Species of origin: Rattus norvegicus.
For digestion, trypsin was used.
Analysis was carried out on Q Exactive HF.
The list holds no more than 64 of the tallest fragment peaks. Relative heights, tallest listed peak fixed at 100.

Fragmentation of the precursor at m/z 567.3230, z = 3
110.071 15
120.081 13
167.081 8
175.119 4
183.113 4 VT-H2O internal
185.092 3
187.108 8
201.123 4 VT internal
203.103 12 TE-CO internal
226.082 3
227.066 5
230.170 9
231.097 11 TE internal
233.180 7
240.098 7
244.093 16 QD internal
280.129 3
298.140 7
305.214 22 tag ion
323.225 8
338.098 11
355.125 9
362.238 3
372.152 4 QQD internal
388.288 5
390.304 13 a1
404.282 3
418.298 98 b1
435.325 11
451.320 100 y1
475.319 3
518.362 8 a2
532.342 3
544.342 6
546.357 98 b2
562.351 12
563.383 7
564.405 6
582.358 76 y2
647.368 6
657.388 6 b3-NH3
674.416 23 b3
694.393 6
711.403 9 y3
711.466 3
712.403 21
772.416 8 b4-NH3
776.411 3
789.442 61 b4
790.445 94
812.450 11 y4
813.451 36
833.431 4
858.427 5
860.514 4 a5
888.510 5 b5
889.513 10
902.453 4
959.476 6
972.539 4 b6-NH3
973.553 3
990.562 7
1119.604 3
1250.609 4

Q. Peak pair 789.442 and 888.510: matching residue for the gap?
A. Observed difference: 99.068. Matching residue: valine (V). Residue mass: 99.068.

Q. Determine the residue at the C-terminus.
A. The residue is lysine (K).

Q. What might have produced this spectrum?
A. (tmtpro)-LQQDVTEMK(tmtpro)
Chance of being right: 99%

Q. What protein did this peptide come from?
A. Kinesin-like protein KIF21A (Kif21a, D3ZCG2), residues 761 to 769; number of other genes with the same peptide: 1.

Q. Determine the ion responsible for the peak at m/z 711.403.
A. Assignment for m/z 711.403: y3, i.e. the last 3 residues (EMK), charge 1+.